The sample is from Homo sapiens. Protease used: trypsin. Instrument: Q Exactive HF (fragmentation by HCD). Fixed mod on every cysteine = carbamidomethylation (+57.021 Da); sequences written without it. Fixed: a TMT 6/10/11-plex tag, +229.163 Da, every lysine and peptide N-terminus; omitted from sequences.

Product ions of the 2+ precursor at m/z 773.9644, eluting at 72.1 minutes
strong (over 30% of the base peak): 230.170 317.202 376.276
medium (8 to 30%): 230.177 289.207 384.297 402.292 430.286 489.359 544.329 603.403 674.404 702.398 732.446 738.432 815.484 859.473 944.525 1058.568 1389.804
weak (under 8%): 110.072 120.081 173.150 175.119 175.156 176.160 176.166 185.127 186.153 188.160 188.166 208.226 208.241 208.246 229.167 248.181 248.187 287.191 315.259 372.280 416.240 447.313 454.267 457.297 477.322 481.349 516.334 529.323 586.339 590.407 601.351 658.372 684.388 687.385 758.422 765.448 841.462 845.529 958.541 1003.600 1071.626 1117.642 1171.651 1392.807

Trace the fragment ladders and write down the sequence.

Converting the precursor at m/z 773.9644 (2+) to neutral mass gives 1545.914 Da.

y series, C-terminal end first, starting from the mass of water plus a proton (19.018):
y1 376.276: +357.258 = K(+229.16)
y2 489.359: +113.083 = L/I
y3 603.403: +114.044 = N
y4 732.446: +129.043 = E
y5 845.529: +113.083 = L/I
y7 1003.600: +158.071 = possibly A + S, or G + T (order not shown)
y8 1117.642: +114.042 = N
Final y -> MH+: 429.28 = possibly L/I + S, or T + V, after taking off the terminal +229.16 (order not shown)

Here is the b series, read from the N-terminus and starting from a proton (1.007):
b1 317.202: +316.195 = S with the terminal +229.16
b2 430.286: +113.084 = L/I
b3 544.329: +114.043 = N
b4 601.351: +57.022 = G
b5 702.398: +101.047 = T
b6 815.484: +113.086 = L/I
b7 944.525: +129.041 = E
b8 1058.568: +114.043 = N
b9 1171.651: +113.083 = L/I
The last b ion falls 357.26 short of MH+ minus water, which corresponds to K(+229.16)

The peptide comes out as SLNGTIENLK, calculated mass 1545.913 Da. The masses do not tell L from I, so that choice is not read from the ladders.

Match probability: 0.99
Interpreted peaks: 230.170 = whole tag | 376.276 = y1 | 317.202 = b1 | 702.398 = b5 | 603.403 = y3 | 430.286 = b2 | 944.525 = b7 | 544.329 = b3 | 489.359 = y2 | 732.446 = y4 | 289.207 = a1 | 1058.568 = b8 | 815.484 = b6 | 402.292 = a2 | 674.404 = a5 | 845.529 = y5 | 1003.600 = y7 | 601.351 = b4 | 684.388 = b5-H2O | 765.448 = prec-NH3 2+ | 1171.651 = b9 | 1117.642 = y8 | 516.334 = a3